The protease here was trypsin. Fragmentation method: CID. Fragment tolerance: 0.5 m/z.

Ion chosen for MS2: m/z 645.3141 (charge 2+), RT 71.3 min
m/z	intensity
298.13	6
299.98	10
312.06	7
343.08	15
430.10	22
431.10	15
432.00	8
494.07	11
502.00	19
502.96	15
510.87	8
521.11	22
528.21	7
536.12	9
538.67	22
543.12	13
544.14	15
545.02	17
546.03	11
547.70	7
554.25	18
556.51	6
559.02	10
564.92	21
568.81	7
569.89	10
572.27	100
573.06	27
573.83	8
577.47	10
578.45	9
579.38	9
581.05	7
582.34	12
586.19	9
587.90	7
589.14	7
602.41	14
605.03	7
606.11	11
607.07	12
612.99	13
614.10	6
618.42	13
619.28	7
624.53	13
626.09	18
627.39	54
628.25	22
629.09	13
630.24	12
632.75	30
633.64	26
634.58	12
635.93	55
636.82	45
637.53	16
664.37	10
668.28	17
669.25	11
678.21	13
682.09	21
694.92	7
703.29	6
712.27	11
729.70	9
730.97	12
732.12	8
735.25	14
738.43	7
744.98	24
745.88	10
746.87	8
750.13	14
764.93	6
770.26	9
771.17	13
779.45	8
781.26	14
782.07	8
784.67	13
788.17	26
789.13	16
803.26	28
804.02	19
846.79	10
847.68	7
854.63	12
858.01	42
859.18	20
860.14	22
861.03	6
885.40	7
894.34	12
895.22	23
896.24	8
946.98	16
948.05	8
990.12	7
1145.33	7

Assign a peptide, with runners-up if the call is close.
(ac)-GSLMAGWDSPVK - very high

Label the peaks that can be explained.
635.93 -> precursor-H2O²⁺; 788.17 -> y7; 430.10 -> y4; 860.14 -> b8; 859.18 -> y8; 502.00 -> b5; 545.02 -> y5; 789.13 -> y7 13C; 343.08 -> y3; 771.17 -> y7-NH3; 559.02 -> b6; 299.98 -> b3; 990.12 -> y9; 861.03 -> b8 13C

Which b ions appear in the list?
b3, b5, b6 and b8.

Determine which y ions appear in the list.
y3, y4, y5, y7, y8 and y9.

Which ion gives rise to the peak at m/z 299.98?
You are looking at b3 at m/z 299.98, which corresponds to the first 3 residues (GSL), charge 1+.